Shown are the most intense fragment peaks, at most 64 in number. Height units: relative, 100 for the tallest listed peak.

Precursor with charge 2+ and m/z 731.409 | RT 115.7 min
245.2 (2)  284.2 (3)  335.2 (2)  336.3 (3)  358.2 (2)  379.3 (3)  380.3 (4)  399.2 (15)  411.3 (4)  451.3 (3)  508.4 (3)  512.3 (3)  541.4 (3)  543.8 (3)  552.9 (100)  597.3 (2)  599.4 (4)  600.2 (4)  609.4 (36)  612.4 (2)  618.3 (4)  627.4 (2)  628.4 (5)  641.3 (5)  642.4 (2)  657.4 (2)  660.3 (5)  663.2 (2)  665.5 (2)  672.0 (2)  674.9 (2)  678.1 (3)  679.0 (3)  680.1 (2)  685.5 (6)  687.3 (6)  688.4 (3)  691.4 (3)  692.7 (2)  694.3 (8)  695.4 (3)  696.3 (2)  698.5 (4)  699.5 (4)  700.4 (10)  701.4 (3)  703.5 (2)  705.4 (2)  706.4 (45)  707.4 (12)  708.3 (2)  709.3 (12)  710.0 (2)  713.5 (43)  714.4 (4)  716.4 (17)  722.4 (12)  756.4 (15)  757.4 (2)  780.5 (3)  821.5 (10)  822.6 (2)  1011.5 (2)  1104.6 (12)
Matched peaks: y1 +K[+304.2071] (451.3) | y2 +G (508.4) | y3 +T (609.4) | y4 +P (706.4) | y5 +D (821.5) | y5^2+ (411.3) | y7 +PW (1104.6) | y7^2+ (552.9) | b2 +IM (245.2) | b3 +L (358.2) | b5 +PW (641.3) | b6 +D (756.4) | b9 +PTG (1011.5) | p-H2O^2+ (722.4) | b5 isotope (642.4) | y4 isotope (707.4) | b6 isotope (757.4) | y5 isotope (822.6)
Proposed sequence: IMLPWDPTGK[+304.2071] - near certain
Modified residues: a TMTpro tag on K10 | Elemental formula: C62[13C]7H109N13[15N]2O17S | Monoisotopic mass: 1460.8022 Da | Share of listed intensity explained: 54% | Bonds covered: 7 of 9 | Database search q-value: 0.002 | Protein: Small ribosomal subunit protein uS3 (RPS3, P23396) | Location: 188-197

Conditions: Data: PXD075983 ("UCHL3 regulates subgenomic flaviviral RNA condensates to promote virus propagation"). Organism(s): Homo sapiens. Experimental condition: strain: HEK293; material: streptavidin pulldown of cell lysate; extract: biotinylated proteins (BASU proximity labelling, streptavidin enrichment); mixed conditions: ZIKV sfRNA-BoxB or control RNA motif, Zika virus or mock infection. Digest: trypsin. The spectra come from Q Exactive HF, and fragmentation was by CID. The fragment scans are low resolution (about ±0.5 m/z).